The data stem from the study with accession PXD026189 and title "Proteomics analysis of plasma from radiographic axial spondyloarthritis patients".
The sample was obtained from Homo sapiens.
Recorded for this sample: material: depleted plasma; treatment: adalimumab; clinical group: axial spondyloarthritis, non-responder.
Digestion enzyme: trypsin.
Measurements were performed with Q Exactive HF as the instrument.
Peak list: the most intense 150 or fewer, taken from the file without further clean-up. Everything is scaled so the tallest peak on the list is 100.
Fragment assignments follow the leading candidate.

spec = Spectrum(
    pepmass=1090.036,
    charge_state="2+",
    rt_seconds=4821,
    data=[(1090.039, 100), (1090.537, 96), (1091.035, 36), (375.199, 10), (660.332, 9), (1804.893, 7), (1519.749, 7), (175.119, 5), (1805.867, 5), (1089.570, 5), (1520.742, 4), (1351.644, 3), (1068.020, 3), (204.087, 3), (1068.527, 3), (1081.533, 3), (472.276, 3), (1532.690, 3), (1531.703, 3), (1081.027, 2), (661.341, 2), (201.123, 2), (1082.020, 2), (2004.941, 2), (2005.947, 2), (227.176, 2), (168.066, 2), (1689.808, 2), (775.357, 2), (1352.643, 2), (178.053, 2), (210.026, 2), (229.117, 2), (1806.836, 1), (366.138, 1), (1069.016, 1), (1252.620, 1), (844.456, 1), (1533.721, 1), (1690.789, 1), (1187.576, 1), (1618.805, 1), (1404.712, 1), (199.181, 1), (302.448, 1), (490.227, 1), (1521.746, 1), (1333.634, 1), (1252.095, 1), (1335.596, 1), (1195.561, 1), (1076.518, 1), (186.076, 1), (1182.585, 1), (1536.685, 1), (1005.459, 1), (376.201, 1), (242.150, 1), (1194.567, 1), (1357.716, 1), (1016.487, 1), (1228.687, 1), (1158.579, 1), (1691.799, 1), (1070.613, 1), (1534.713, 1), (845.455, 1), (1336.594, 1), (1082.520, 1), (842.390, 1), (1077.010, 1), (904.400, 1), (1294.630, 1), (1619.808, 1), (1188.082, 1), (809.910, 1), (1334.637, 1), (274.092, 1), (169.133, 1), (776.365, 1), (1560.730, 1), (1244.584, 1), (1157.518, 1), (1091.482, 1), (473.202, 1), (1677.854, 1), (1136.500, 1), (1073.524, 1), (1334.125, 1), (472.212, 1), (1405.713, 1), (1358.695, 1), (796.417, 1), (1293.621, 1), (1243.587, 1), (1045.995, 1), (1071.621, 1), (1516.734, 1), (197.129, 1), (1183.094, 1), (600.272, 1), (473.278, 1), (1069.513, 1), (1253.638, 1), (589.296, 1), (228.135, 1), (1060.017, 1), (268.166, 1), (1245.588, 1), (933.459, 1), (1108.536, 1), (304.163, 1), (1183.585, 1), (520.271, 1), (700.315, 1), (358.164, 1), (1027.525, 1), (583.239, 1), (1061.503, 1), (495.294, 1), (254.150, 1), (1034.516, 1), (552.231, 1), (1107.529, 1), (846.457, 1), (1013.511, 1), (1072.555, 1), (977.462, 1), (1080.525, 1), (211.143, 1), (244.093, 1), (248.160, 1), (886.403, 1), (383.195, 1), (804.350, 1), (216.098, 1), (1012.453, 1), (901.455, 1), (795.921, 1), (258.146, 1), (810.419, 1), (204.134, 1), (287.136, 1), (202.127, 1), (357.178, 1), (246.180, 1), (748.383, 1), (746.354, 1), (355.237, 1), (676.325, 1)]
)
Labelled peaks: nothing assigned
Leading candidate: unassigned
Observed mass: 2178.057 Da